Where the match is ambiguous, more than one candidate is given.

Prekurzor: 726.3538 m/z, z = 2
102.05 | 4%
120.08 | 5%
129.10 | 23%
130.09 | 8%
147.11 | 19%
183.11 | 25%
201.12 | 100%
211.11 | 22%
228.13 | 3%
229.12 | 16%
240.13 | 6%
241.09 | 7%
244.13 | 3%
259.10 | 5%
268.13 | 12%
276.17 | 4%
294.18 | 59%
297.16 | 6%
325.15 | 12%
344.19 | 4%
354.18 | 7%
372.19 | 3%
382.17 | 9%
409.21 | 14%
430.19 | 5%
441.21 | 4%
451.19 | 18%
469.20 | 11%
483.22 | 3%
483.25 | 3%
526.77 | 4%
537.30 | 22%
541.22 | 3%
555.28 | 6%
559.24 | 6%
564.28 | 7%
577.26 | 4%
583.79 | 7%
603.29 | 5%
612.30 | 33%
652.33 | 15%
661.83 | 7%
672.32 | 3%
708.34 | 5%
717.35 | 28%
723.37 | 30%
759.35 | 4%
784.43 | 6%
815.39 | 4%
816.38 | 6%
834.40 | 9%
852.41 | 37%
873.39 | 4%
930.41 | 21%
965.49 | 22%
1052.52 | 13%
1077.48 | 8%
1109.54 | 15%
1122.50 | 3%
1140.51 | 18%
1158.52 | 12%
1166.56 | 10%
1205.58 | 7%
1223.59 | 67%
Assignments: y1 = 147.11; y2 = 294.18; y3 = 409.21; y4 = 537.30; y5 = 652.33; y6 = 723.37; y7 = 852.41; y8 = 965.49; y8++ = 483.25; y9 = 1052.52; y9++ = 526.77; y10 = 1109.54; y10++ = 555.28; y11 = 1166.56; y11++ = 583.79; y12 = 1223.59; y12++ = 612.30; y13++ = 661.83; b2 = 229.12; b12 = 1158.52; y1-H2O = 129.10; y1-NH3 = 130.09; y2-H2O = 276.17; y7-H2O = 834.40; y12-H2O = 1205.58; y12-H2O++ = 603.29; b2-H2O = 211.11; b3-H2O = 268.13; b4-H2O = 325.15; b5-H2O = 382.17; b6-H2O = 469.20; b12-H2O = 1140.51; a1 = 102.05; a2 = 201.12; parent-H2O++ = 717.35; int DK = 244.13; int GGGS = 259.10; int ADKD = 430.19; imm(F) = 120.08
Match: EVGGGSLEADKDFK [99%]
PTMs: none; Calculated monoisotopic mass: 1450.6940 Da; Error: -0.6 ppm; Intensity explained: 80%

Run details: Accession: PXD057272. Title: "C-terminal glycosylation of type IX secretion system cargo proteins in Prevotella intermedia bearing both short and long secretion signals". The sample comes from Prevotella intermedia ATCC 25611 = DSM 20706. The sample: strain: ATCC 25611; medium: brain-heart infusion and tryptic soy broth with hemin, vitamin K and cysteine; time: 24 h growth. Peptides were produced with trypsin as the protease. The instrument in this experiment was Orbitrap Fusion Lumos.